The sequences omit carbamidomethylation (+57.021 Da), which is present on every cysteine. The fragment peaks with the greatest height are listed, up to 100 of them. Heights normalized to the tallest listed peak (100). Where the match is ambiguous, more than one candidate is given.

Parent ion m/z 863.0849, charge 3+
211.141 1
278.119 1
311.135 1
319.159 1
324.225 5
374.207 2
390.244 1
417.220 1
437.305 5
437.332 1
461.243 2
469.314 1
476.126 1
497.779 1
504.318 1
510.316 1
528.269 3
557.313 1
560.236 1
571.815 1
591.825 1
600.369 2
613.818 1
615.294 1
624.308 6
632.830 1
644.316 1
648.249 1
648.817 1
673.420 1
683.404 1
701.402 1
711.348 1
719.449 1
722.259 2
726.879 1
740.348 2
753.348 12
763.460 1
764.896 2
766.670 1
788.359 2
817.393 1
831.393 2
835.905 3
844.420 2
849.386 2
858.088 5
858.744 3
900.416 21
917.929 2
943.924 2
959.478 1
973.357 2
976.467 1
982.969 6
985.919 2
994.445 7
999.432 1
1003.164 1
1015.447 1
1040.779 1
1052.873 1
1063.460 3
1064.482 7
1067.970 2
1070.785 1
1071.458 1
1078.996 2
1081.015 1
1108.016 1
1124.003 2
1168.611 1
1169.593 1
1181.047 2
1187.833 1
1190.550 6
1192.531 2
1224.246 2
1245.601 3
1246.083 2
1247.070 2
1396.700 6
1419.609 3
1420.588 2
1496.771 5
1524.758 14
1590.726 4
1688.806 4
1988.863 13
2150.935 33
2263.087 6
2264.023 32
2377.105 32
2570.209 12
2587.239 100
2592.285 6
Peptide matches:
- PLILYTCHGLGGNQYFEYSAQR (99%)
Calculated monoisotopic mass: 2586.2325 Da
Mass error: +0.1 ppm
Bond coverage: 14 of 21
Protein match: Polypeptide N-acetylgalactosaminyltransferase 3 (Galnt3, P70419)
Protein's organism: Mus musculus
Residues whose order the peaks leave open: C7-G9, G11-N13, S19-R22
Peak labels:
ion	m/z
b2	211.141
b3	324.225
b4	437.305
y4	461.243
b9++	528.269
b5	600.369
y5	624.308
b12-H2O++	632.830
b6-H2O	683.404
y6	753.348
b15-NH3++	835.905
b15++	844.420
y7	900.416
y16++	943.924
y17-NH3++	985.919
y17++	994.445
y19-NH3++	1124.003
b10	1168.611
y21++	1245.601
b13	1396.700
y12	1419.609
a14	1496.771
b14	1524.758
y18	2150.935
y19	2264.023
y20	2377.105
prec	2587.239

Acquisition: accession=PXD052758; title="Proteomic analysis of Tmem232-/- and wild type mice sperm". Organism(s): Mus musculus. Recorded for this sample: material: sperm from caudal epididymis; time: 8 weeks old; multiplexed genotypes: Tmem232 knockout and wild type. The sample was digested using trypsin. Run on timsTOF Pro. Fragments with a clear isotope pattern were recalculated as singly charged ions.